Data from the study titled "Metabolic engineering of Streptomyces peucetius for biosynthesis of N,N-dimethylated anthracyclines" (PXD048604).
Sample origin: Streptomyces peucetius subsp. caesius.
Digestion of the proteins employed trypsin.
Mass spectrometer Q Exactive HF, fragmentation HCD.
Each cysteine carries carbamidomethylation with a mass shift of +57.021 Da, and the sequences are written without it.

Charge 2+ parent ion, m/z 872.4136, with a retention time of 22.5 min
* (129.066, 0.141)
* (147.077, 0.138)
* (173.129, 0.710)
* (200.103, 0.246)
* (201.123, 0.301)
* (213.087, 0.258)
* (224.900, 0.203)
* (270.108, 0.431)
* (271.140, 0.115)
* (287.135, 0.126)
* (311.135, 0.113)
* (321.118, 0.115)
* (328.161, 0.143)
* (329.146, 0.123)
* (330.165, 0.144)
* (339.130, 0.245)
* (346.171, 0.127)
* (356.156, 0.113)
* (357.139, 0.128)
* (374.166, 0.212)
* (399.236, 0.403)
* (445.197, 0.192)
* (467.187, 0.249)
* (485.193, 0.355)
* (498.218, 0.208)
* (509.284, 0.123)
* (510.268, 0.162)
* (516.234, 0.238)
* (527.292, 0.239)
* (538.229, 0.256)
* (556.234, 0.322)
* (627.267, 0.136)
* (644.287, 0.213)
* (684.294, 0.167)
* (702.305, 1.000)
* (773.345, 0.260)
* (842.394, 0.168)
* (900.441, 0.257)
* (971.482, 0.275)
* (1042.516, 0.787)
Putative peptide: SIEDAQKGAAAPDGSQAGA
Conf.: 0.99
Theoretical neutral mass: 1742.8071 Da; Matched intensity: 71%; Precursor neutral mass: 1742.813 Da
Identified fragments: {"129.066": "y2-H2O", "147.077": "y2", "173.129": "a2", "200.103": "y3-H2O", "201.123": "b2", "213.087": "internal PD", "270.108": "internal PDG", "271.140": "internal GAAA", "287.135": "internal SQA", "328.161": "y4-H2O", "329.146": "y4-NH3", "330.165": "b3", "346.171": "y4", "357.139": "internal PDGS", "445.197": "b4", "498.218": "b5-H2O", "516.234": "b5", "556.234": "internal PDGSQA", "627.267": "b6-NH3", "644.287": "b6", "684.294": "y8-H2O", "702.305": "y8", "773.345": "y9", "900.441": "b9", "971.482": "b10", "1042.516": "b11"}